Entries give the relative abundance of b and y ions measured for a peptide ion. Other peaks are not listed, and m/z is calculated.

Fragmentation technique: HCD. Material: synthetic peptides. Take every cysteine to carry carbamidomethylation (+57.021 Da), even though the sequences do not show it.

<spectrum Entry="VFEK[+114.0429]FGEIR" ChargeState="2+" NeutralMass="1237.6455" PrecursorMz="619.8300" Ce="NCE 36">
<masses>621.34 992.52 863.47 474.27 288.20 1139.58 175.12 247.14 432.24</masses>
<heights>100 91 64 55 47 28 26 24 8</heights>
<ann>"y5" "y7" "y6" "y4" "y2" "y8" "y1" "b2" "y6(2+)"</ann>
</spectrum>

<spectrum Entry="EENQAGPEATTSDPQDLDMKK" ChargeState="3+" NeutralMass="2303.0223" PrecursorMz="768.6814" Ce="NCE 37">
<masses>974.50 406.25 634.36 487.75 147.11 259.09 521.28 749.39 1277.60 1176.56 275.21 1378.65 1089.52 877.44 1449.69 501.19 572.23 373.14 902.43</masses>
<heights>100 21 20 18 16 16 15 15 15 14 13 11 9 8 5 4 4 3 3</heights>
<ann>"y8" "y3" "y5" "y8(2+)" "y1" "b2" "y4" "y6" "y11" "y10" "y2" "y12" "y9" "y7" "y13" "b4" "b5" "b3" "y17(2+)"</ann>
</spectrum>

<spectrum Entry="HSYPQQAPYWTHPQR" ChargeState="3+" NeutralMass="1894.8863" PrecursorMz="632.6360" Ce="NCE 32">
<masses>1084.53 400.23 307.14 638.34 388.16 542.77 225.10 613.27 824.42 537.29 812.37 371.17 741.33 754.87 406.69 987.48 175.12 1155.57 269.15 412.71 1072.48 578.29 494.24 836.40 1283.63 243.11 485.21 319.67 303.18 455.21 879.92 1359.61 642.32 706.35 1258.56 629.79 680.31</masses>
<heights>100 92 55 55 54 52 51 48 44 42 38 34 24 24 21 20 15 14 13 10 10 9 8 8 6 5 5 4 3 3 3 3 2 2 2 1 1</heights>
<ann>"y8" "y3" "b5(2+)" "y5" "b3" "y8(2+)" "b2" "b5" "y6" "y4" "b7" "b6(2+)" "b6" "y12(2+)" "b7(2+)" "y7" "y1" "y9" "y4(2+)" "y6(2+)" "b9" "y9(2+)" "y7(2+)" "y13(2+)" "y10" "b4(2+)" "b4" "y5(2+)" "y2" "b8(2+)" "y14(2+)" "b11" "y10(2+)" "y11(2+)" "b10" "b10(2+)" "b11(2+)"</ann>
</spectrum>

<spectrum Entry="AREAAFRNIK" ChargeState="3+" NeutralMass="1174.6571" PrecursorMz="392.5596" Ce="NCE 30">
<masses>458.74 401.72 515.28 147.11 428.23 499.26 357.19 339.21 410.25 677.41 228.15 374.24 474.77 530.34 646.33 214.62 374.73</masses>
<heights>100 25 18 14 11 9 7 4 4 4 2 2 2 2 2 1 1</heights>
<ann>"b8(2+)" "b7(2+)" "b9(2+)" "y1" "b4" "b5" "b3" "y5(2+)" "y7(2+)" "y5" "b2" "y3" "y8(2+)" "y4" "b6" "b4(2+)" "y6(2+)"</ann>
</spectrum>

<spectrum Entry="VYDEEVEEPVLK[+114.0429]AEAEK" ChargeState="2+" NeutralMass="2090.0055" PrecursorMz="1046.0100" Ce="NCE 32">
<masses>1098.62 1356.70 547.27 378.17 636.25 789.41 1227.66 902.49 1455.77 263.14 507.21 476.24 347.19 735.32 1001.56 147.11 549.81 276.16 864.36 1584.81 993.40 1828.88 728.39</masses>
<heights>100 39 36 33 33 31 27 24 19 16 16 13 10 9 7 6 6 5 5 5 3 2 1</heights>
<ann>"y9" "y11" "y5" "b3" "b5" "y6" "y10" "y7" "y12" "b2" "b4" "y4" "y3" "b6" "y8" "y1" "y9(2+)" "y2" "b7" "y13" "b8" "y15" "y12(2+)"</ann>
</spectrum>

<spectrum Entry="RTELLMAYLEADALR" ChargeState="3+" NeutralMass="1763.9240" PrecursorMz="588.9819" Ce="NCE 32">
<masses>674.35 815.44 787.43 978.51 545.30 613.37 744.41 950.49 359.24 474.27 546.30 175.12 408.23 500.28 1021.53 1091.59 288.20 372.71 387.20 394.22 489.76 307.19 475.75 1152.57</masses>
<heights>100 86 66 58 57 47 45 37 25 23 12 11 11 11 11 6 5 5 3 3 3 2 2 2</heights>
<ann>"y6" "b7" "y7" "b8" "y5" "b5" "b6" "y8" "y3" "y4" "b9(2+)" "y1" "b7(2+)" "b4" "y9" "b9" "y2" "b6(2+)" "b3" "y7(2+)" "b8(2+)" "b5(2+)" "y8(2+)" "y10"</ann>
</spectrum>

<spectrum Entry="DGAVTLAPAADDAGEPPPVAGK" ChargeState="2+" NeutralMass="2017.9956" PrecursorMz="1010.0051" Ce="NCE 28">
<masses>665.40 1391.68 628.33 244.09 1462.72 568.35 343.16 444.21 557.29 696.34 275.17 471.29 922.50 204.13 851.46 1152.55 1037.53 1223.59 1575.80 731.86 1294.63 1354.61 1676.85 173.06 794.44</masses>
<heights>100 55 18 13 13 12 9 8 8 7 5 5 5 4 4 4 3 3 3 2 2 2 2 1 1</heights>
<ann>"y7" "y15" "b7" "b3" "y16" "y6" "b4" "b5" "b6" "y15(2+)" "y3" "y5" "y10" "y2" "y9" "y12" "y11" "y13" "y17" "y16(2+)" "y14" "b15" "y18" "b2" "y8"</ann>
</spectrum>

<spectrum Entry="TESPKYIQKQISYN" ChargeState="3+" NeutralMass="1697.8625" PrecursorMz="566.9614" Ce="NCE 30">
<masses>133.06 231.10 734.89 296.12 318.13 691.38 702.38 602.32 642.85 752.39 947.48 819.42 706.34 783.91 880.45 383.16 658.86 799.41 993.54 1156.60 543.28 1075.58 474.25 538.29 624.30</masses>
<heights>100 71 51 27 14 13 13 12 11 11 11 8 7 7 7 6 6 6 5 4 3 3 2 2 2</heights>
<ann>"y1" "b2" "y12(2+)" "y2" "b3" "y11(2+)" "b12(2+)" "b10(2+)" "y10(2+)" "y6" "b8" "b7" "b6" "b13(2+)" "y7" "y3" "b11(2+)" "y13(2+)" "y8" "y9" "b5" "b9" "b8(2+)" "b9(2+)" "y5"</ann>
</spectrum>

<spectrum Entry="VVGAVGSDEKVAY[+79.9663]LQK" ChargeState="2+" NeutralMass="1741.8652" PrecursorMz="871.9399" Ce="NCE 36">
<masses>256.17 327.20 702.32 199.14 1317.61 631.29 801.39 147.11 275.17 388.26 929.49 659.31 1058.53 708.84 772.87 1416.68 1260.59 1173.56 744.36 1544.74 1041.56 822.41 426.27 587.28 630.80 942.49</masses>
<heights>100 73 52 42 41 34 33 22 18 17 17 16 16 14 14 13 12 11 10 9 8 6 4 3 3 2</heights>
<ann>"b3" "b4" "y5" "b2" "y11" "y4" "y6" "y1" "y2" "y3" "y7" "y11(2+)" "y8" "y12(2+)" "y14(2+)" "y12" "y10" "y9" "y13(2+)" "y14" "b11" "y15(2+)" "b5" "y9(2+)" "y10(2+)" "b10"</ann>
</spectrum>

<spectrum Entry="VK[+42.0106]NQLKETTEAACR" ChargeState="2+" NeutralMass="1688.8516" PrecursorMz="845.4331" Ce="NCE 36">
<masses>1065.50 937.40 270.18 808.36 1178.58 1420.68 477.22 384.22 795.90 175.12 707.31 512.28 1306.64 406.19 606.27 710.85</masses>
<heights>100 83 77 49 48 34 30 20 17 15 15 9 9 6 5 5</heights>
<ann>"y9" "y8" "b2" "y7" "y10" "y12" "y4" "b3" "y13(2+)" "y1" "y6" "b4" "y11" "y3" "y5" "y12(2+)"</ann>
</spectrum>